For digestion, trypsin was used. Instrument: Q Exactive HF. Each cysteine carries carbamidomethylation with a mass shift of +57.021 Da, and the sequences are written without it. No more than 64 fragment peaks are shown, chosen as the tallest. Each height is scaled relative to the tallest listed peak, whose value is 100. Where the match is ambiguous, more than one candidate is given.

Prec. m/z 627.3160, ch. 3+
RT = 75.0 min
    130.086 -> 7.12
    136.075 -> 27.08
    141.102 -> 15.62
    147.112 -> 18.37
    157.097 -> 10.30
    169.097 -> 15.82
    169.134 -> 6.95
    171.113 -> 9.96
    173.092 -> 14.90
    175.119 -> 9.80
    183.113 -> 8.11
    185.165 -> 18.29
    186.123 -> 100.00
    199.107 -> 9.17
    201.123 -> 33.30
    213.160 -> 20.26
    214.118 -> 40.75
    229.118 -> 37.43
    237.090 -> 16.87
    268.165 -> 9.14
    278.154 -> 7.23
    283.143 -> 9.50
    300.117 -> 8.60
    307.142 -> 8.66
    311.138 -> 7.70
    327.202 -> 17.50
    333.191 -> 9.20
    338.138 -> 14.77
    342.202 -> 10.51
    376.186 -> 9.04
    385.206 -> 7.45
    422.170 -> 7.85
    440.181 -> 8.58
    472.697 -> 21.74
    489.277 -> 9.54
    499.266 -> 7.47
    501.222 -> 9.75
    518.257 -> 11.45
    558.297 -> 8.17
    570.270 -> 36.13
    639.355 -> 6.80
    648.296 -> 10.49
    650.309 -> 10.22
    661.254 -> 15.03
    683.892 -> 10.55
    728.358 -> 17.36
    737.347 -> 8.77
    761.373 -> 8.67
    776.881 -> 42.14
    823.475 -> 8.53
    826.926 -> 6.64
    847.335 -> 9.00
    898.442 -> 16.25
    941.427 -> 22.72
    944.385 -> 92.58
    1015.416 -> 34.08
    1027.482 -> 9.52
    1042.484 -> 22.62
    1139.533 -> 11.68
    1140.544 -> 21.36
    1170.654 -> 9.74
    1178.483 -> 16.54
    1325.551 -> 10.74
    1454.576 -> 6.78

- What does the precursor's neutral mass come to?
  1878.926 Da; that is (m/z − 1.00728) times 3.

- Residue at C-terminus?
  That is arginine (R).

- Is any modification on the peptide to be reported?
  No reportable modification.

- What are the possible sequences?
  EVVPSDILEHLQDTER
Conf.: near certain, 99%

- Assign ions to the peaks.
  175.12,y1+
201.12,a2+
229.12,b2+
518.26,y13+++
648.30,y5+
728.36,y12++
761.37,y6+
776.88,y13++
898.44,y7+
1027.48,y8+
Probably mixed in: NVLVEFYAPWCGHCK/3 at m/z 627.29, with y1+ 147.11, b2+ 214.12, y2+ 307.14, b3+ 327.20, y4+ 501.22, y5+ 661.25, y6+ 847.34, y7+ 944.39, y9+ 1178.48, y10+ 1325.55